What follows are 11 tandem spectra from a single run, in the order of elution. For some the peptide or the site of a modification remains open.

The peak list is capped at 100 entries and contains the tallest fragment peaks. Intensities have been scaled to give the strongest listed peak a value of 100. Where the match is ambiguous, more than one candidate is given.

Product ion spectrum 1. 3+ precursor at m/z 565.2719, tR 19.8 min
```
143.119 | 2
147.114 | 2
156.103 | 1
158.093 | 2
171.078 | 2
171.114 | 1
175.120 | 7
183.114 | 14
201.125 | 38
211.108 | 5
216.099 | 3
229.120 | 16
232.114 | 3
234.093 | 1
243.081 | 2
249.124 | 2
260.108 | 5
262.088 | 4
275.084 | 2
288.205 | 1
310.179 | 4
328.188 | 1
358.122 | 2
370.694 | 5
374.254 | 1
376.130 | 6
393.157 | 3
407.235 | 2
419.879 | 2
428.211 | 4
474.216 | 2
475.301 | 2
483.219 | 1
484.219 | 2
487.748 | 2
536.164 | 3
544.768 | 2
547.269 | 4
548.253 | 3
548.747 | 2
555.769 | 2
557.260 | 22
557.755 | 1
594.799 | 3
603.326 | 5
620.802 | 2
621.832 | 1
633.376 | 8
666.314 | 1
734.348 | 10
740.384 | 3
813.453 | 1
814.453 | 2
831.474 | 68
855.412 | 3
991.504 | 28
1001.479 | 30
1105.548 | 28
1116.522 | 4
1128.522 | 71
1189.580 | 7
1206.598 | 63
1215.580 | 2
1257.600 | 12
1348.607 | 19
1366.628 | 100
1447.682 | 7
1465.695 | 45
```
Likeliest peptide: EVVC(cam)TNC(cam)PTGTTGK(me)R - 90%
Precursor error: +0.9 ppm
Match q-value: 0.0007
Organism: Homo sapiens
Labelled peaks:
175.12,y1
374.25,y3
475.30,y4
633.38,y6
831.47,y8
991.50,y9
1105.55,y10
1206.60,y11
1366.63,y12
1465.70,y13
229.12,b2
328.19,b3
158.09,y1-NH3
814.45,y8-NH3
407.24,y8-H2O++
544.77,y10-NH3++
1189.58,y11-NH3
594.80,y11-H2O++
1348.61,y12-H2O
1447.68,y13-H2O
211.11,b2-H2O
310.18,b3-H2O
201.13,a2
216.10,internal-TN
232.11,internal-VC(cam)-CO
234.09,internal-C(cam)T-CO
260.11,internal-VC(cam)
262.09,internal-C(cam)T
275.08,internal-NC(cam)
358.12,internal-C(cam)TN-H2O
376.13,internal-C(cam)TN
536.16,internal-C(cam)TNC(cam)

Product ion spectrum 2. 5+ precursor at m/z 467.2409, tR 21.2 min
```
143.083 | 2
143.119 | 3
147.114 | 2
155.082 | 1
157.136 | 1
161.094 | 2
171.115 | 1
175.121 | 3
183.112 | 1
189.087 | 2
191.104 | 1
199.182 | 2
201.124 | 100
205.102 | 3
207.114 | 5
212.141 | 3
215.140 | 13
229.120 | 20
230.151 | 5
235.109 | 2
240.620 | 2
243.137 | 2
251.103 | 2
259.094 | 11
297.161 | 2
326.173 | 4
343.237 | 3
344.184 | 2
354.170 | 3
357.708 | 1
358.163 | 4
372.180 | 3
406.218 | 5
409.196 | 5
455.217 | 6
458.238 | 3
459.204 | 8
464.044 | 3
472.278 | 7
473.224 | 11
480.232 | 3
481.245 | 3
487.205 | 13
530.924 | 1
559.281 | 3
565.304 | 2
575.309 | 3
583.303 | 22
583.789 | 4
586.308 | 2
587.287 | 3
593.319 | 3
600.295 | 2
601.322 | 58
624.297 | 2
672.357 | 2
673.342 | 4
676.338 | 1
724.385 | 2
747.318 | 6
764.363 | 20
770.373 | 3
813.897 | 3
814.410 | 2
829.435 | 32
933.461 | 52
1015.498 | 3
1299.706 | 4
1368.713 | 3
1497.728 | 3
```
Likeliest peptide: RDHALLEEQSK(me)QQSNEHLR - 25%; RDHALLEEQSKQQSNE(me)HLR - 5%
Labelled peaks, taking the likeliest candidate:
175.12,y1
1368.71,y11
1497.73,y12
813.90,y13++
409.20,b3
205.10,b3++
480.23,b4
240.62,b4++
593.32,b5
297.16,b5++
676.34,y11-NH3++
575.31,b5-H2O

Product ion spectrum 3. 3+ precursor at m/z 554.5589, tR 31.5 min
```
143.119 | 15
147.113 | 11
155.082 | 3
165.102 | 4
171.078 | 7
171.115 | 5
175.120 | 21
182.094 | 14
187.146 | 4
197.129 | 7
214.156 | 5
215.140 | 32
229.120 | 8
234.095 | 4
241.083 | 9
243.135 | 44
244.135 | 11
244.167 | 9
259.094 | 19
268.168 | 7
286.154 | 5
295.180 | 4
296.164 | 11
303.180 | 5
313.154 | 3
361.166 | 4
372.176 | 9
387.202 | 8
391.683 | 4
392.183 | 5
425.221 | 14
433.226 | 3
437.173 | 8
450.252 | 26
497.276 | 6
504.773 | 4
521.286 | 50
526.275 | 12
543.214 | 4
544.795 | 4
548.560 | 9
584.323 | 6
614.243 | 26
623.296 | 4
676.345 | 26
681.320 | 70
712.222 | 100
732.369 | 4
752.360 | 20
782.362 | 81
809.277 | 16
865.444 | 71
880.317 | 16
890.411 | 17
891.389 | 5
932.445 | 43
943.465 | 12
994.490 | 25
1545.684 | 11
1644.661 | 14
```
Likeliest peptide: KDS(ph)GEDPATC(cam)AFQR - 95%
Precursor error: -0.2 ppm
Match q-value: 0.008
Organism: Homo sapiens
Labelled peaks:
175.12,y1
303.18,y2
450.25,y3
521.29,y4
681.32,y5
782.36,y6
391.68,y6++
244.14,b2
712.22,b6
809.28,b7
880.32,b8
286.15,y2-NH3
433.23,y3-NH3
932.45,y8-H2O
313.15,b3-H3PO4
614.24,b6-H3PO4
548.56,parent-H2O+++

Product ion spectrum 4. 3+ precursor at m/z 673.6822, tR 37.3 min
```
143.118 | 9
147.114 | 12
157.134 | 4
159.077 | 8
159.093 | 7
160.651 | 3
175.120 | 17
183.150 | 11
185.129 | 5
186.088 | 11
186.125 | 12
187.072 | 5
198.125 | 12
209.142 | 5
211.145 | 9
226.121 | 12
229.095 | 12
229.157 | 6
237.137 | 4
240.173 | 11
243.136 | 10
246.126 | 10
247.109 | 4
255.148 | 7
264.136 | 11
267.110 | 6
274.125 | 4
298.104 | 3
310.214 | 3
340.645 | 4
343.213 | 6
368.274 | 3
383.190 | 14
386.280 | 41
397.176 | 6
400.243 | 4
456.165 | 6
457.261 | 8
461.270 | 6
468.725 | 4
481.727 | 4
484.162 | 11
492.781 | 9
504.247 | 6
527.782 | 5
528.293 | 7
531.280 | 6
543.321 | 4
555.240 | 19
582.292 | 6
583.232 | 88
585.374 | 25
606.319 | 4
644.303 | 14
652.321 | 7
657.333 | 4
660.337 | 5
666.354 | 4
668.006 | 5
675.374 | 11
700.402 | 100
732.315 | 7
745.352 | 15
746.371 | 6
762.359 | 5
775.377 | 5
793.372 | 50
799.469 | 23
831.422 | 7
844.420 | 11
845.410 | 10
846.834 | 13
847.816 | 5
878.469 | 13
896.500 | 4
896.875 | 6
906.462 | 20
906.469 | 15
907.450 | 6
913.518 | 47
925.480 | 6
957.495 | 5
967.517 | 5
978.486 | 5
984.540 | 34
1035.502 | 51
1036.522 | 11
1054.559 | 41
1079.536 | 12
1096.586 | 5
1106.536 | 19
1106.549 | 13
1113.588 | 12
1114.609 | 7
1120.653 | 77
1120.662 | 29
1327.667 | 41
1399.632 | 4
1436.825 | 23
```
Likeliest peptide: GEC(cam)HVPILEANVDAQPK(me)K - 80%; GEC(cam)HVPILEANVDAQPKK(me) - 5%
Organism: Homo sapiens
Labelled peaks, taking the likeliest candidate:
147.11,y1
386.28,y3
585.37,y5
700.40,y6
799.47,y7
400.24,y7++
913.52,y8
457.26,y8++
984.54,y9
492.78,y9++
1113.59,y10
1436.83,y13
187.07,b2
484.16,b4
583.23,b5
340.65,b6++
793.37,b7
906.46,b8
1035.50,b9
1106.54,b10
660.34,b12++
185.13,y3-NH3++
896.50,y8-NH3
967.52,y9-NH3
1096.59,y10-NH3
159.08,a2
456.17,a4
555.24,a5
668.01,parent-NH3+++
183.15,internal-PI-CO
186.09,internal-AN
198.13,internal-QP-CO
209.14,internal-HV-CO
211.15,internal-PI
226.12,internal-QP
237.14,internal-HV
240.17,internal-PK(me)
243.14,internal-LE
310.21,internal-VPI

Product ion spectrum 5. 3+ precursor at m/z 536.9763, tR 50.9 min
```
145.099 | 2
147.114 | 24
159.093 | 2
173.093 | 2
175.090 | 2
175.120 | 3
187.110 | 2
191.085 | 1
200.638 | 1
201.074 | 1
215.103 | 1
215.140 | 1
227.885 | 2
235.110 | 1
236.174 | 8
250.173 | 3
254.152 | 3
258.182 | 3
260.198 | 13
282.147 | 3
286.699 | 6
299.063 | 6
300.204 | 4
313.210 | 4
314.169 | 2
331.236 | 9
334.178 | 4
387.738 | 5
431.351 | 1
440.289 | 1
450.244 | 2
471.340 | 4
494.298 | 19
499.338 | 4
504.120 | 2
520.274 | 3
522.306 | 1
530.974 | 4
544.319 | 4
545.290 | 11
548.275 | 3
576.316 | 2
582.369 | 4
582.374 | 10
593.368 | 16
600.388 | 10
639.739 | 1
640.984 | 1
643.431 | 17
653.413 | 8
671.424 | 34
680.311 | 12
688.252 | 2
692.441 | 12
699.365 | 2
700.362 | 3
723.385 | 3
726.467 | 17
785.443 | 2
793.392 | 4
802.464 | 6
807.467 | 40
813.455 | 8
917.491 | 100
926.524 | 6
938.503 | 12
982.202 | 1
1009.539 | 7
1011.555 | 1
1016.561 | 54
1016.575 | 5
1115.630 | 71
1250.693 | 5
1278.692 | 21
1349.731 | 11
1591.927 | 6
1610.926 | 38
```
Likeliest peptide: RK(me)TVTAMDVVYALK - 80%; R(me)KTVTAMDVVYALK - 10%
Organism: Homo sapiens
Labelled peaks, taking the likeliest candidate:
147.11,y1
260.20,y2
331.24,y3
494.30,y4
593.37,y5
692.44,y6
807.47,y7
938.50,y8
1009.54,y9
200.64,b3++
499.34,b4
250.17,b4++
600.39,b5
671.42,b6
802.46,b7
917.49,b8
1016.56,b9
1115.63,b10
1278.69,b11
1349.73,b12
582.37,b5-H2O
653.41,b6-H2O
785.44,b7-NH3
450.24,b8-H2O++
471.34,a4
643.43,a6
1250.69,a11
530.97,parent-H2O+++
145.10,internal-TA-CO
173.09,internal-TA
187.11,internal-DV-CO
215.10,internal-DV
235.11,internal-YA
334.18,internal-VYA

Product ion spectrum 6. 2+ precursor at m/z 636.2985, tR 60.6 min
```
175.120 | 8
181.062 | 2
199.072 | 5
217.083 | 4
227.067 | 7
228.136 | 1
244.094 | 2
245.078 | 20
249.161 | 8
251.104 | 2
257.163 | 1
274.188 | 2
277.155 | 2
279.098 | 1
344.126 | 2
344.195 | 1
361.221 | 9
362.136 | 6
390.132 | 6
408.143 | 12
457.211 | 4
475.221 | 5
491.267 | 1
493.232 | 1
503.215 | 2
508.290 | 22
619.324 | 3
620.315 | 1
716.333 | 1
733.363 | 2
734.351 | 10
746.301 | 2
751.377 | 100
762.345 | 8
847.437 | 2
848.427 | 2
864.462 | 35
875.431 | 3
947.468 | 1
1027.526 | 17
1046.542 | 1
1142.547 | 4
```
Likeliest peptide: EDYINEFSVR - 99%
Precursor error: -0.4 ppm
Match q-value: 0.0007
Organism: Homo sapiens
Cleavage: one end was not made by the enzyme
Labelled peaks:
175.12,y1
274.19,y2
361.22,y3
508.29,y4
751.38,y6
864.46,y7
1027.53,y8
1142.55,y9
245.08,b2
408.14,b3
257.16,y2-NH3
344.20,y3-NH3
491.27,y4-NH3
619.32,y5-H2O
733.36,y6-H2O
734.35,y6-NH3
847.44,y7-NH3
227.07,b2-H2O
390.13,b3-H2O
503.22,b4-H2O
746.30,b6-H2O
217.08,a2
228.14,internal-IN
244.09,internal-NE
249.16,internal-YI-CO
251.10,internal-DY-CO
277.16,internal-YI
279.10,internal-DY

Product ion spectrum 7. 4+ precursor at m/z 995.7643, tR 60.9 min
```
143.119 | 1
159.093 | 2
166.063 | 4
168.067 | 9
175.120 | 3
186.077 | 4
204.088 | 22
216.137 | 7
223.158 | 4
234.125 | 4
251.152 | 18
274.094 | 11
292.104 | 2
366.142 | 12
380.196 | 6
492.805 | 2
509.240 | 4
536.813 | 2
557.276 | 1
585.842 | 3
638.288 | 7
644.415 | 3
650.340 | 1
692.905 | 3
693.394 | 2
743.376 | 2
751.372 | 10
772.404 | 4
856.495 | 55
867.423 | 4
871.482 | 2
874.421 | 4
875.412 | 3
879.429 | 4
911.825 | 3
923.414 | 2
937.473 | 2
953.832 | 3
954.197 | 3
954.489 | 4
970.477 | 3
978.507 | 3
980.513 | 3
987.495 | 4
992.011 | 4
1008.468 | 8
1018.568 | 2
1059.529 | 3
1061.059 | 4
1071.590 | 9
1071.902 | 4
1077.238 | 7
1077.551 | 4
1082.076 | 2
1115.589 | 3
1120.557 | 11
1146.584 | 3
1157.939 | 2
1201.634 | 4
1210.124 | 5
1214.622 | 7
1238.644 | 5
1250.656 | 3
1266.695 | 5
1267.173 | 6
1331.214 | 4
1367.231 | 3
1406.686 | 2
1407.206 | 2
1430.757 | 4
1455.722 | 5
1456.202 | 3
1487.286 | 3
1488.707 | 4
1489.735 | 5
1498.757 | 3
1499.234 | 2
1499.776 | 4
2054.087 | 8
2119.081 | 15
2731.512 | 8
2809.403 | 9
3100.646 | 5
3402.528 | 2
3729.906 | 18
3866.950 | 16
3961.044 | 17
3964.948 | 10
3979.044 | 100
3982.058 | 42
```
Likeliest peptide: LHEEEIQELQAQIQEQH(cam)VQIDVDVSKPDLTAALR - 65%; LHEEEIQELQAQIQE(cam)QHVQIDVDVSKPDLTAALR - 10%
Labelled peaks, taking the likeliest candidate:
175.12,y1
644.42,y6
856.50,y8
492.81,y9++
585.84,y11++
692.91,y13++
1210.12,y21++
1266.70,y22++
953.83,y25+++
1077.24,y28+++
1157.94,y30+++
3729.91,y32
3866.95,y33
251.15,b2
380.20,b3
509.24,b4
638.29,b5
751.37,b6
879.43,b7
1008.47,b8
1120.56,b18++
937.47,b23+++
970.48,b24+++
1498.76,b25++
1201.63,y21-NH3++
772.40,b13-H2O++
1489.74,b25-H2O++
223.16,a2

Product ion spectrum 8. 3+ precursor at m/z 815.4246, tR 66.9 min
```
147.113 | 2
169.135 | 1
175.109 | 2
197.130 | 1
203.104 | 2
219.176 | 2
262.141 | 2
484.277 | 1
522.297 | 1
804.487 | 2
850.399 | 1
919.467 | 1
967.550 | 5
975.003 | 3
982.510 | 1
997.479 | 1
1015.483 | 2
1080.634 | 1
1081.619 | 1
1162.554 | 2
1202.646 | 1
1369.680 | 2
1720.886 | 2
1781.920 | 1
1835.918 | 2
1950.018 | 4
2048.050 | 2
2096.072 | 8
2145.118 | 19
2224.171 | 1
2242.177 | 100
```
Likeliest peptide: TTPPVLDSDGSFFLYSK(me)LTVDK - 80%
Labelled peaks:
147.11,y1
262.14,y2
804.49,y7
967.55,y8
484.28,y8++
1080.63,y9
1720.89,y15
1835.92,y16
975.00,y17++
2048.05,y18
2145.12,y19
2242.18,y20
203.10,b2
2224.17,y20-H2O
175.11,a2
169.14,internal-PV-CO
197.13,internal-PV
522.30,internal-PPVLD

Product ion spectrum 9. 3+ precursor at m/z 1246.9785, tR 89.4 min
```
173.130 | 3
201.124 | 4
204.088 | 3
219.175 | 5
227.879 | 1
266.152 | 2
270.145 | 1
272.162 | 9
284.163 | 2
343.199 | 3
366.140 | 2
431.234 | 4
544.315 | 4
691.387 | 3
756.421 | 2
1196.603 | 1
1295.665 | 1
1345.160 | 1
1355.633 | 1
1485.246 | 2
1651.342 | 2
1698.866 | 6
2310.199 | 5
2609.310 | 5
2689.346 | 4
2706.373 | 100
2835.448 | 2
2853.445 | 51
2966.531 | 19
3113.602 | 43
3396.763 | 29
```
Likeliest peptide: TVAAPSVFIFPPSDEQLK(me)SGTASVVC(cam)LLNNFYPR - 30%; TVAAPSVFIFPPSDE(me)QLKSGTASVVC(cam)LLNNFYPR - 5%
Labelled peaks, taking the likeliest candidate:
1196.60,y9
1295.67,y10
2310.20,y20
2609.31,y23
2706.37,y24
2853.45,y25
2966.53,y26
3113.60,y27
3396.76,y30
1698.87,y30++
201.12,b2
272.16,b3
343.20,b4
2689.35,y24-NH3
2835.45,y25-H2O
173.13,a2
266.15,internal-PSV-H2O
284.16,internal-PSV
431.23,internal-PSVF
544.32,internal-PSVFI
691.39,internal-PSVFIF

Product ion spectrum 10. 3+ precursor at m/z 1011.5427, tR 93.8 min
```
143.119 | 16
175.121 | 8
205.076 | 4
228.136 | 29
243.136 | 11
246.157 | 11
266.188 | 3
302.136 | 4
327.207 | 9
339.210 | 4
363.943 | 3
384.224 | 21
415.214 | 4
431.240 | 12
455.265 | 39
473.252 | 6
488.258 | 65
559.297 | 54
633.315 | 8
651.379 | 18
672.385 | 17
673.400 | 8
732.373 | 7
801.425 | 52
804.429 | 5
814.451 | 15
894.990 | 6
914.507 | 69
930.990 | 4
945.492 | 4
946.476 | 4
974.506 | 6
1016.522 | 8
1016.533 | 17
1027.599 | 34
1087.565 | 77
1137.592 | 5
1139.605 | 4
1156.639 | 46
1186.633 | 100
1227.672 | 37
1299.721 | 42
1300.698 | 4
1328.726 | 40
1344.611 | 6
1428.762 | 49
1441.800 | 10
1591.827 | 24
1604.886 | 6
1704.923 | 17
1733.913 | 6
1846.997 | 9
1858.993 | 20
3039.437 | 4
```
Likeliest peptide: (cam)-IGVGAPVYMAAVLEYLTAEILELAGNAAR - 70%
Labelled peaks:
175.12,y1
246.16,y2
431.24,y4
488.26,y5
559.30,y6
672.39,y7
801.43,y8
914.51,y9
1027.60,y10
1156.64,y11
1227.67,y12
1328.73,y13
1441.80,y14
1604.89,y15
1733.91,y16
1847.00,y17
228.14,b2
327.21,b3
384.22,b4
455.27,b5
651.38,b7
814.45,b8
945.49,b9
1016.52,b10
1087.57,b11
1186.63,b12
1299.72,b13
1428.76,b14
1591.83,b15
1704.92,b16
1139.61,y11-NH3
1858.99,b18-H2O
143.12,a1
243.14,internal-LE
302.14,internal-TAE

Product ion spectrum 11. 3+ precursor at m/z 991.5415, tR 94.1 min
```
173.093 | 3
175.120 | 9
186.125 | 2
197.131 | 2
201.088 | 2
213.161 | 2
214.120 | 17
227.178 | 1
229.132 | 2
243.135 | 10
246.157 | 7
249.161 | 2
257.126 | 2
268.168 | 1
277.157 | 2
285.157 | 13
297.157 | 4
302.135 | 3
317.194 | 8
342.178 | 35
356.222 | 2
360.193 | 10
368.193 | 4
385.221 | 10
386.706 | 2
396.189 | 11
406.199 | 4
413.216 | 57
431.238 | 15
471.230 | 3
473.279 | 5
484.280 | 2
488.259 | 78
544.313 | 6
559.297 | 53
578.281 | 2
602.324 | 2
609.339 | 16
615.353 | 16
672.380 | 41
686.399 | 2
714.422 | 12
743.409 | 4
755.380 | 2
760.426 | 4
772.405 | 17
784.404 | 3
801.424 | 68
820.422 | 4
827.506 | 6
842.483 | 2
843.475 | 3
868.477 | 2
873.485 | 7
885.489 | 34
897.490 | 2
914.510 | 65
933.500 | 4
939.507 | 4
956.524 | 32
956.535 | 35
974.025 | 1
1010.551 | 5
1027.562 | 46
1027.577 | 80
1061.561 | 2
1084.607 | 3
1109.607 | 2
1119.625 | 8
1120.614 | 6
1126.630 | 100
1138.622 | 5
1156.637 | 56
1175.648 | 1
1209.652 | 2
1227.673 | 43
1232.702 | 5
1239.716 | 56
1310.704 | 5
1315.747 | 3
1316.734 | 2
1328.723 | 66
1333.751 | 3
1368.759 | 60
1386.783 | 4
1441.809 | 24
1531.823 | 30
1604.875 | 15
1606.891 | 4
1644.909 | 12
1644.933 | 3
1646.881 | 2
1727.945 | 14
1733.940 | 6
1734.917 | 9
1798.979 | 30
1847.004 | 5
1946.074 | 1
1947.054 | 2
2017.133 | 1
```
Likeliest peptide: (cam)-VGAGAPVYLAAVLEYLTAEILELAGNAAR - 50%
Labelled peaks:
175.12,y1
246.16,y2
317.19,y3
431.24,y4
488.26,y5
559.30,y6
672.38,y7
801.42,y8
914.51,y9
1156.64,y11
1227.67,y12
1328.72,y13
1441.81,y14
1604.88,y15
1847.00,y17
1946.07,y18
214.12,b2
285.16,b3
342.18,b4
413.22,b5
609.34,b7
772.41,b8
885.49,b9
956.52,b10
1027.56,b11
1126.63,b12
1239.72,b13
1368.76,b14
1531.82,b15
1644.91,b16
229.13,y2-NH3
471.23,y5-NH3
784.40,y8-NH3
897.49,y9-NH3
1138.62,y11-H2O
1310.70,y13-H2O
1727.95,b17-H2O
1798.98,b18-H2O
186.13,a2
385.22,a5
173.09,internal-TA
197.13,internal-PV
201.09,internal-AE
213.16,internal-VL
227.18,internal-IL
243.14,internal-LE
249.16,internal-YL-CO
257.13,internal-NAA
268.17,internal-APV
277.16,internal-YL
297.16,internal-AGAP
302.14,internal-TAE
356.22,internal-EIL
360.19,internal-PVY
406.20,internal-LEY
473.28,internal-PVYL
544.31,internal-PVYLA
615.35,internal-PVYLAA

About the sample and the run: Sampled organism(s): Homo sapiens. FFPE kidney sections; glomeruli laser-microdissected, heat-extracted in Tris/zwittergent, reduced (TCEP), alkylated, trypsin/LysC digested; nanoLC C18 80-min gradient, DDA on Orbitrap Exploris 480 or Q Exactive HF. Experimental condition: material: laser-microdissected glomeruli (FFPE kidney biopsy); clinical group: dense deposit disease. Digestion protease: trypsin.